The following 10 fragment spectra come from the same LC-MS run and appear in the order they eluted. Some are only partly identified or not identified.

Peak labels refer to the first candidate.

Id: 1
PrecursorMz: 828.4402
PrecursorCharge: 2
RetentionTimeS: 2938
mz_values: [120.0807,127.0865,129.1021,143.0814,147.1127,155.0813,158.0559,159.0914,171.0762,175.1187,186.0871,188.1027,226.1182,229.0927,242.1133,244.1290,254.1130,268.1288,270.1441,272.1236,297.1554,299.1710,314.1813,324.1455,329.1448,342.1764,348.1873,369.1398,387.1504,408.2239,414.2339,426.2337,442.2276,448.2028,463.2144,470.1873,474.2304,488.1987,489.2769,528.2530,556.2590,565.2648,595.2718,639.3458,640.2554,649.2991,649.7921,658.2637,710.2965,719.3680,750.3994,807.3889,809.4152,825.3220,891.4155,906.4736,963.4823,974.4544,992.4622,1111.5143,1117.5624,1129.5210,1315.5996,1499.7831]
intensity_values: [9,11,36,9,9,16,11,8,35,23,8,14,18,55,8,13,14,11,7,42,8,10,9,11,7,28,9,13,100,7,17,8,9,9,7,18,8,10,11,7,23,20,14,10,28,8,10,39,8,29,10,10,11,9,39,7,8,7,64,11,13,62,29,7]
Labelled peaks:
y(1) +K	147.1127
y(3) +SN	348.1873
y(4) +D	463.2144
y(9)	1117.5624
y(13)	1499.7831
y(13)++	750.3994
b(4)	426.2337
y(2)-NH3	244.1290
y(8)-NH3	963.4823
b(4)-H2O	408.2239
a(1)	129.1021
First choice: (+57.02)-VPTAIHQLYLDSNK
Reliability: tentative

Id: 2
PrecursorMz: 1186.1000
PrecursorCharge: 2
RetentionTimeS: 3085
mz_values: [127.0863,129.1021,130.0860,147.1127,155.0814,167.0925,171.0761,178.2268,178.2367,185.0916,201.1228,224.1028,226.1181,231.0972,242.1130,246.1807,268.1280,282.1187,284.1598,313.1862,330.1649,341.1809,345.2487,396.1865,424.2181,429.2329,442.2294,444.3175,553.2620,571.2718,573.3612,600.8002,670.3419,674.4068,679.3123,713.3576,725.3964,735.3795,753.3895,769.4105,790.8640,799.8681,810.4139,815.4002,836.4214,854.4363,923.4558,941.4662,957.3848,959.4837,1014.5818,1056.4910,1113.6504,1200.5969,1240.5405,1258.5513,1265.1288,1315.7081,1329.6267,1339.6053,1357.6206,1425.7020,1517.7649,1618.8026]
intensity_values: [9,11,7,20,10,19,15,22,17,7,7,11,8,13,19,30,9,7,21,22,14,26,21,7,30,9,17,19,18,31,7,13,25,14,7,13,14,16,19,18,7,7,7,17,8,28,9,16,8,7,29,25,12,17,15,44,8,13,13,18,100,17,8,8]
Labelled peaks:
y(1) +K	147.1127
y(2) +V	246.1807
y(3) +V	345.2487
y(4) +V	444.3175
y(5) +E	573.3612
y(6) +T	674.4068
y(10)	1014.5818
y(11) +V	1113.6504
y(13) +SD	1315.7081
y(15) +SD	1517.7649
y(16) +T	1618.8026
b(2) +VT	201.1228
b(7)	753.3895
b(8) +T	854.4363
b(9) +S	941.4662
b(10) +D	1056.4910
b(12) +SD	1258.5513
b(13) +V	1357.6206
b(13)++	679.3123
b(16)++ +PSG	799.8681
y(1)-H2O	129.1021
y(1)-NH3	130.0860
b(3)-H2O	284.1598
b(7)-H2O	735.3795
b(8)-H2O	836.4214
b(9)-H2O	923.4558
b(12)-H2O	1240.5405
b(13)-H2O	1339.6053
b(16)-H2O++	790.8640
a(7)	725.3964
a(13)	1329.6267
internal PS	185.0916
internal PSG-H2O	224.1028
internal TE	231.0972
internal PSG	242.1130
internal SH(+57.02)	282.1187
internal VTE	330.1649
internal VPSG	341.1809
internal VTEV	429.2329
internal PSGVT	442.2294
internal PSGVTE	571.2718
First choice: VTTVASH(+57.02)TSDSDVPSGVTEVVVK
Reliability: tentative
Not ruled out: (+57.02)-VTTVASHTSDSDVPSGVTEVVVK (speculative)

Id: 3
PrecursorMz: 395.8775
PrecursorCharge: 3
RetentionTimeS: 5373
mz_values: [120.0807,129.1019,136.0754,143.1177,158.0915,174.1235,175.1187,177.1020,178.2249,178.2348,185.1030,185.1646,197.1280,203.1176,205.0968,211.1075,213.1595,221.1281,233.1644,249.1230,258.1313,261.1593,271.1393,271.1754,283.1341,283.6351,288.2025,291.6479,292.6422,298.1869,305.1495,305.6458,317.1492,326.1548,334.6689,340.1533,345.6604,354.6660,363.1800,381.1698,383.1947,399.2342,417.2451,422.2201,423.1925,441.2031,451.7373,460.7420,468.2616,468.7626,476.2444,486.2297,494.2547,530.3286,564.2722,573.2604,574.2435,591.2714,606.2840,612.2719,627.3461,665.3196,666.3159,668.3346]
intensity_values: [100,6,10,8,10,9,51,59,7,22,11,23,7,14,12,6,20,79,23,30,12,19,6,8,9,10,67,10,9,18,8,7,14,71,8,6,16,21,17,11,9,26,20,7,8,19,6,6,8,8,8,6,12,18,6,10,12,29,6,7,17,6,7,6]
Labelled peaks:
y(1) +R	175.1187
y(2) +I	288.2025
y(3) +E(+23.96)	441.2031
y(5) +NL	668.3346
y(5)++	334.6689
y(6)++ +G	363.1800
b(2) +TF	249.1230
y(1)-NH3	158.0915
y(2)-NH3	271.1754
y(3)-H2O	423.1925
y(5)-NH3++	326.1548
y(6)-NH3++	354.6660
y(8)-NH3++	460.7420
a(2)	221.1281
internal LV-CO	185.1646
internal LV	213.1595
internal FL-CO	233.1644
internal FL	261.1593
internal VGN	271.1393
F immonium	120.0807
First choice: TFLVGNLEIR plus an aluminium ion in place of three protons (+23.958 Da), site not determined
Reliability: good

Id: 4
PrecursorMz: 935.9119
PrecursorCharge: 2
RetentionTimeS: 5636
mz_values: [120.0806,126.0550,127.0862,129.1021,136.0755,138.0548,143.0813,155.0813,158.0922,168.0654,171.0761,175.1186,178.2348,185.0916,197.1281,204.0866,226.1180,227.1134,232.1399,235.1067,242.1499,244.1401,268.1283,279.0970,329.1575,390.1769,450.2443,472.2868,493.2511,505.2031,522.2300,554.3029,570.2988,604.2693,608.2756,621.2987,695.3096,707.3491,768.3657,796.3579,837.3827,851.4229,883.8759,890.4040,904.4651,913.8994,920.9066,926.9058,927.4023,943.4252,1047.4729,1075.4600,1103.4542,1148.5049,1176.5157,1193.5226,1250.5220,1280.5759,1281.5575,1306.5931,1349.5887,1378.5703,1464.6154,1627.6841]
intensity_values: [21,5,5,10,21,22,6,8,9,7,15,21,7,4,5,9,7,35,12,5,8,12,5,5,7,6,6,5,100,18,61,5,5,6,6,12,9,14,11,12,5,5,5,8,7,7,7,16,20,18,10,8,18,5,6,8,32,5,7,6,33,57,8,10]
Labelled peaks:
y(1) +R	175.1186
y(2) +G	232.1399
y(4) +FN	493.2511
y(5) +N(+0.98)	608.2756
y(6) +S	695.3096
y(7) +T	796.3579
y(8) +F	943.4252
y(9) +C(+57.02)	1103.4542
y(10) +F	1250.5220
y(11) +V	1349.5887
y(12) +D	1464.6154
y(13) +Y	1627.6841
b(2) +SR	244.1401
b(4) +YD	522.2300
b(5) +V	621.2987
b(6) +F	768.3657
b(8) +C(+57.02)F	1075.4600
b(9) +T	1176.5157
b(11) +SN(+0.98)	1378.5703
y(1)-NH3	158.0922
y(3)-NH3	329.1575
y(14)-NH3++	883.8759
b(2)-NH3	227.1134
b(3)-NH3	390.1769
b(4)-NH3	505.2031
b(5)-NH3	604.2693
a(8)	1047.4729
precursor-H2O++	926.9058
precursor-NH3++	927.4023
internal YD	279.0970
F immonium	120.0806
Y immonium	136.0755
First choice: SRYDVFC(+57.02)FTSN(+0.98)FNGR
Reliability: firm

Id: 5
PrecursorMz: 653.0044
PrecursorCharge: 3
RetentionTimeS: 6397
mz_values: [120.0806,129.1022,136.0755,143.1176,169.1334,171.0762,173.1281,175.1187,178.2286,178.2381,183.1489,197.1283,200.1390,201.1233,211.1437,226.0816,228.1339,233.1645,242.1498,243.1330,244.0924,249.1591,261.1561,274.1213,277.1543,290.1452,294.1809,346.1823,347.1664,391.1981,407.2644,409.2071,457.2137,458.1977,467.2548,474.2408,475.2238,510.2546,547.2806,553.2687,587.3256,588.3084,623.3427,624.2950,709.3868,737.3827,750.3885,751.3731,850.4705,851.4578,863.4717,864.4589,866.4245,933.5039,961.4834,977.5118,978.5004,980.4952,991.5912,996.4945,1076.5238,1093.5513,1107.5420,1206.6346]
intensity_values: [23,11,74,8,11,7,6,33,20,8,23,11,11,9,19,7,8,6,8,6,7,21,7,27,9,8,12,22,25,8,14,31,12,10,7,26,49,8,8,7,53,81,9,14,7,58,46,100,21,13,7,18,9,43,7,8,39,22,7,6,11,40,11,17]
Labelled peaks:
y(1) +R	175.1187
y(2) +N(+0.98)	290.1452
y(3) +G	347.1664
y(4) +Q	475.2238
y(5) +L	588.3084
y(6) +Y	751.3731
y(7) +L	864.4589
y(8) +N	978.5004
y(9) +E	1107.5420
b(2) +IP	211.1437
b(4) +PV	407.2644
b(6) +N(+0.98)T	623.3427
b(7) +N	737.3827
b(8) +L	850.4705
b(10) +EN	1093.5513
b(11) +L	1206.6346
y(4)-H2O	457.2137
y(4)-NH3	458.1977
b(10)-NH3	1076.5238
a(2)	183.1489
a(7)	709.3868
internal PV-CO	169.1334
internal PV	197.1283
internal NL-CO	200.1390
internal EN-H2O	226.0816
internal NL	228.1339
internal LQ	242.1498
internal LE	243.1330
internal EN	244.0924
internal LY-CO	249.1591
internal LY	277.1543
internal PPV	294.1809
internal NLY	391.1981
internal PPVN(+0.98)	409.2071
internal PPVN(+0.98)T	510.2546
internal PPVN(+0.98)TN	624.2950
Y immonium	136.0755
First choice: IPPVN(+0.98)TNLENLYLQGN(+0.98)R
Reliability: tentative
Not ruled out: IPPVNTN(+0.98)LENLYLQGN(+0.98)R (tentative)

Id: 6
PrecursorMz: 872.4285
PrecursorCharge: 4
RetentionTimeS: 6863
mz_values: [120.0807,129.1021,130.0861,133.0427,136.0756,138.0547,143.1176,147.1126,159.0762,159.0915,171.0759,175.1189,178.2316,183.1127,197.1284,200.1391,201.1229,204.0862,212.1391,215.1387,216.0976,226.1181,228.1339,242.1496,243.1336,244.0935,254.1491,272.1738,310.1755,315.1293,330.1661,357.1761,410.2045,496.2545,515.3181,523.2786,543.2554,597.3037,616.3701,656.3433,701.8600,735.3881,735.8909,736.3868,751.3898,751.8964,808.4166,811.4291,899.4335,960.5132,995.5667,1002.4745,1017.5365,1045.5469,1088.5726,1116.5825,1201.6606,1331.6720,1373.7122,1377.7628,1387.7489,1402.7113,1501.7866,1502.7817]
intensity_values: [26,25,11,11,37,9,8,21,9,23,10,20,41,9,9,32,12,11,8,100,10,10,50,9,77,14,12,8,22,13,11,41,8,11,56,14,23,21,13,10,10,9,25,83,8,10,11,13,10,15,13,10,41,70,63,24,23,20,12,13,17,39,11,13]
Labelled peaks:
y(1) +K	147.1126
y(2) +Y	310.1755
y(3) +W	496.2545
y(4) +T	597.3037
y(6) +TI	811.4291
y(8) +PH	1045.5469
y(8)++	523.2786
y(9) +A	1116.5825
y(11) +SQ	1331.6720
y(12) +A	1402.7113
y(12)++	701.8600
y(13) +V	1501.7866
y(13)++	751.3898
b(2) +IE	243.1336
b(3) +S	330.1661
y(1)-H2O	129.1021
y(1)-NH3	130.0861
a(2)	215.1387
internal AN(+0.98)G	244.0935
internal LAN(+0.98)G	357.1761
C(cam) immonium	133.0427
Y immonium	136.0756
W immonium	159.0915
y(13)++ 13C	751.8964
y(13) 13C	1502.7817
First choice: IESSSASLAN(+0.98)GHTLDLNC(+57.02)LVASQAPHTITWYK via the M+1 peak
Reliability: fair
Not ruled out: IESSSASLANGHTLDLN(+0.98)C(+57.02)LVASQAPHTITWYK via the M+1 peak (speculative)

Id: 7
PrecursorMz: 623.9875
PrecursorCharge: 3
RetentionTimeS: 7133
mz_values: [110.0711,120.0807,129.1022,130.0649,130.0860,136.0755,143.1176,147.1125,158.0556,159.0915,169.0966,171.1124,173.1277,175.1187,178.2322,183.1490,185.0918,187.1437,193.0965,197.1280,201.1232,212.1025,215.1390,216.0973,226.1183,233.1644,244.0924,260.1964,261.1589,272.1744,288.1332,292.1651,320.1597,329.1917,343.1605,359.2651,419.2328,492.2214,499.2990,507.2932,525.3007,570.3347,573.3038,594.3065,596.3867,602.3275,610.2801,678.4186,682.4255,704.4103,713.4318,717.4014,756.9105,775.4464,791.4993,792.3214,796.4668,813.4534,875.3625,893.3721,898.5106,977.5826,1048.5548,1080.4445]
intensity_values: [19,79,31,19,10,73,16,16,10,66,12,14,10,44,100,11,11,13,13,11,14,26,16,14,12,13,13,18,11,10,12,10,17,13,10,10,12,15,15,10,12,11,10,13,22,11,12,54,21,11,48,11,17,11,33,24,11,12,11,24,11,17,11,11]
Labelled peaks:
y(1) +K	147.1125
y(2) +L	260.1964
y(3) +V	359.2651
y(6) +TAF	678.4186
y(7) +L	791.4993
y(8) +W	977.5826
b(4)	492.2214
b(7) +QGN(+0.98)	792.3214
b(8) +T	893.3721
y(1)-H2O	129.1022
y(1)-NH3	130.0860
b(8)-H2O	875.3625
a(2)	193.0965
internal TAF	320.1597
F immonium	120.0807
Y immonium	136.0755
W immonium	159.0915
First choice: YGRN(+0.98)QGN(+0.98)TWLTAFVLK
Reliability: fair
Not ruled out: YGRN(+0.98)Q(+0.98)GNTWLTAFVLK (speculative)

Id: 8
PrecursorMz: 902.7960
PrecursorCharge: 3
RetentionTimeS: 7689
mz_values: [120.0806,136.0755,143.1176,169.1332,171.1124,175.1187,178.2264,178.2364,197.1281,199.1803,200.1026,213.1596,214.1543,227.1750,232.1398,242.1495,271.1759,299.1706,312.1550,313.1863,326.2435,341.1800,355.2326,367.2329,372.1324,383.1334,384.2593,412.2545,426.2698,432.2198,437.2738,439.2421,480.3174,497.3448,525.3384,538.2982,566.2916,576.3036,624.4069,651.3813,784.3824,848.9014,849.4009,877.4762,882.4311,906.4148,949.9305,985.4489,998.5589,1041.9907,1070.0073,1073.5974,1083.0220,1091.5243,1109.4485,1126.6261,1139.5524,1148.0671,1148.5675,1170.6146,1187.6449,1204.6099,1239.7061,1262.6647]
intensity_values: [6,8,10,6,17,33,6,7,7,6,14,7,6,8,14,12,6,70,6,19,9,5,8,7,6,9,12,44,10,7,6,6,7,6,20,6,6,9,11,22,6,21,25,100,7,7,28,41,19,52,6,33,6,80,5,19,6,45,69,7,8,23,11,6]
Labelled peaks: nothing assigned
First choice: unassigned

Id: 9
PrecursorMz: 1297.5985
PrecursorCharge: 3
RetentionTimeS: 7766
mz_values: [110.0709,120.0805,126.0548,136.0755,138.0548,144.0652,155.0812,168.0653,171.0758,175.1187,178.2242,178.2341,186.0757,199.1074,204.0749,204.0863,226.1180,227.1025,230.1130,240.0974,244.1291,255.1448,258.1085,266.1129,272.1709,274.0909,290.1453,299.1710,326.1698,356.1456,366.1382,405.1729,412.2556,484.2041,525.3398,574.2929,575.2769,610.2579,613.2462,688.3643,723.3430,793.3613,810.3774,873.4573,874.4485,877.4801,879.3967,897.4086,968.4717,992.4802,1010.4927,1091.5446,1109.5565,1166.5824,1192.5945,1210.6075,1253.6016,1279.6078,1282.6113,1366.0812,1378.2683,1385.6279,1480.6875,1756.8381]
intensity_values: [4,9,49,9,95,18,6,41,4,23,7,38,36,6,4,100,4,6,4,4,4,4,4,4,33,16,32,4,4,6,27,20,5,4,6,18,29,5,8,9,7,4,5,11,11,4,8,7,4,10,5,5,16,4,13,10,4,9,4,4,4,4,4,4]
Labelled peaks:
y(1) +R	175.1187
y(2) +D	290.1453
y(3) +N(+0.98)	405.1729
y(5) +GL	575.2769
y(6) +I	688.3643
y(7) +W	874.4485
b(2) +EQ	258.1085
b(5) +QSH	610.2579
b(6) +L	723.3430
b(7) +S	810.3774
b(8) +S	897.4086
b(9) +I	1010.4927
b(10) +V	1109.5565
b(11) +T	1210.6075
b(2)-H2O	240.0974
b(8)-H2O	879.3967
b(9)-H2O	992.4802
b(10)-H2O	1091.5446
b(11)-H2O	1192.5945
a(2)	230.1130
internal PEE	356.1456
internal PEEQ	484.2041
internal PEEQE	613.2462
H immonium	110.0709
F immonium	120.0805
Y immonium	136.0755
First choice: EQQSHLSSIVTPEEQEFVNNNAQDYQWIGLN(+0.98)DR via the M+1 peak
Reliability: fair
Not ruled out: EQQSHLSSIVTPEEQEFVNNNAQDYQ(+0.98)WIGLN(+0.98)DR (speculative)

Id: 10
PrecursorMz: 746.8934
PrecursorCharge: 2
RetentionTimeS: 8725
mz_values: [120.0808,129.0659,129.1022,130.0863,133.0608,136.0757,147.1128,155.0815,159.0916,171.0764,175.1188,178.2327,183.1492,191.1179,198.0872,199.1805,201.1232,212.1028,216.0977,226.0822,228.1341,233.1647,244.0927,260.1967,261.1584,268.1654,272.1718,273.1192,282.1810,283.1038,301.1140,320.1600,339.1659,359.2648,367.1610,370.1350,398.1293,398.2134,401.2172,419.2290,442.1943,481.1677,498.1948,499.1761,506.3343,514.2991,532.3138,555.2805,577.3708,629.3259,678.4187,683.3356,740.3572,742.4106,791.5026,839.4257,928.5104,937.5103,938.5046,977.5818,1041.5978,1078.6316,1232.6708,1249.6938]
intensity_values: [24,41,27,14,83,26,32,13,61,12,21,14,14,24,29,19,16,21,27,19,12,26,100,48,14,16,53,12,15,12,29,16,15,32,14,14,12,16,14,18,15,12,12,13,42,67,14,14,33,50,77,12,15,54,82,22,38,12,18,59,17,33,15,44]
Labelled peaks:
y(1) +K	147.1128
y(2) +L	260.1967
y(3) +V	359.2648
y(4) +F	506.3343
y(5) +A	577.3708
y(6) +T	678.4187
y(7) +L	791.5026
y(8) +W	977.5818
y(9) +T	1078.6316
y(11) +GN	1249.6938
b(2) +N(+0.98)Q	244.0927
b(3) +G	301.1140
y(1)-H2O	129.1022
y(1)-NH3	130.0863
y(11)-NH3	1232.6708
b(2)-H2O	226.0822
b(3)-H2O	283.1038
b(4)-NH3	398.1293
b(5)-H2O	498.1948
b(5)-NH3	499.1761
a(2)	216.0977
a(3)	273.1192
internal TAF	320.1600
internal TWL	401.2172
internal TAFV	419.2290
F immonium	120.0808
W immonium	159.0916
First choice: N(+0.98)QGNTWLTAFVLK
Reliability: tentative
Not ruled out: NQ(+0.98)GNTWLTAFVLK (tentative)

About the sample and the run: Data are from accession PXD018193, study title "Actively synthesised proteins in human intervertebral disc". The material is from Homo sapiens. Recorded for this sample: material: annulus fibrosus; treatment: ex vivo explant culture with heavy arginine and lysine in hypoxia (1% oxygen); time: 7 days; medium: arginine- and lysine-free alpha-MEM with 10% dialysed FBS, Arg6 and Lys4. The peptides result from digestion with trypsin. Setup: Orbitrap Fusion Lumos, HCD.